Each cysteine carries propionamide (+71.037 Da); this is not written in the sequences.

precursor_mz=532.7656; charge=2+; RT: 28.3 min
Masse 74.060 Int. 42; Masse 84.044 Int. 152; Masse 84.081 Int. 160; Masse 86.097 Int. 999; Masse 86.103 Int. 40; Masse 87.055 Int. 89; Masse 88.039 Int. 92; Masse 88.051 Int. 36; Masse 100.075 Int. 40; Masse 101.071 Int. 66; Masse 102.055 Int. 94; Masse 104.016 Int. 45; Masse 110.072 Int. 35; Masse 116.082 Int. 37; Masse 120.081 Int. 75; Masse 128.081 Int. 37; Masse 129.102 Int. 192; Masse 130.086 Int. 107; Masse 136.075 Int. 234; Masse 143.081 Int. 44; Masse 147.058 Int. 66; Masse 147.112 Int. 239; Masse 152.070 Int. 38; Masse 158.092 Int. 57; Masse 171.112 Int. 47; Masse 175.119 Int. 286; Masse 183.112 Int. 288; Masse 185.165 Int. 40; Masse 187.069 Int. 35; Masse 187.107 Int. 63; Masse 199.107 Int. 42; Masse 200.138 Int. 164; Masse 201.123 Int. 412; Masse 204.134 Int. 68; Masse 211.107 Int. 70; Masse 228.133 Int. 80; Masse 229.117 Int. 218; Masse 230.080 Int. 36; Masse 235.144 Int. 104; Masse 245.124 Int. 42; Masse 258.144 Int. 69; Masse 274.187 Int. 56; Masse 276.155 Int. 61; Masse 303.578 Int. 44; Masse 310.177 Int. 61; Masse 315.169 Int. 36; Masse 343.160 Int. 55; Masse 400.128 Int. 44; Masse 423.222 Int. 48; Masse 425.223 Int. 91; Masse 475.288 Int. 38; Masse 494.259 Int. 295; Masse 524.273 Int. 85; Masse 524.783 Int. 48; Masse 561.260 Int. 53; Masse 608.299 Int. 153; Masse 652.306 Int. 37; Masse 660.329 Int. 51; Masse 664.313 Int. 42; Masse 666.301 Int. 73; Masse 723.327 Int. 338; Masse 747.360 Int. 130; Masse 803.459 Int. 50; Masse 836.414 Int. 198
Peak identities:
84.04 → immonium E-H2O
84.08 → immonium K-NH3
86.10 → immonium L/I
87.06 → immonium N
88.04 → a1
102.06 → immonium E
120.08 → immonium F
129.10 → y1-H2O
130.09 → y1-NH3
147.11 → y1
171.11 → int. LG
187.07 → int. GE
201.12 → a2
211.11 → b2-H2O
229.12 → b2
258.14 → y2-H2O
276.16 → y2
423.22 → y3
666.30 → y5
723.33 → y6
836.41 → y7
Best hit: DLLGENFEK
Confidence: 99%
Chemical formula: C47H73N11O17
Share of listed intensity explained: 53%
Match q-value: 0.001
Taxon: Bos taurus
Precursor neutral mass: 1063.517 Da
Order taken from the database: D1-L2, E5-N6

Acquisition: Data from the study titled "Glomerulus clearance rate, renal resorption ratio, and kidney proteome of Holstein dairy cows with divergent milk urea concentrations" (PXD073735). organism=Bos taurus. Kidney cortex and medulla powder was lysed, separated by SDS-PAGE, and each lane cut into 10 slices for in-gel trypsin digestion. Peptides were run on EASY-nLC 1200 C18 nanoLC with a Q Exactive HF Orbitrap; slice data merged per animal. Experimental condition: strain: German Holstein; material: kidney cortex and medulla; medium: total mixed ration, 15% crude protein. Digestion protease: trypsin. The mass spectrometer used for acquisition was Q Exactive HF.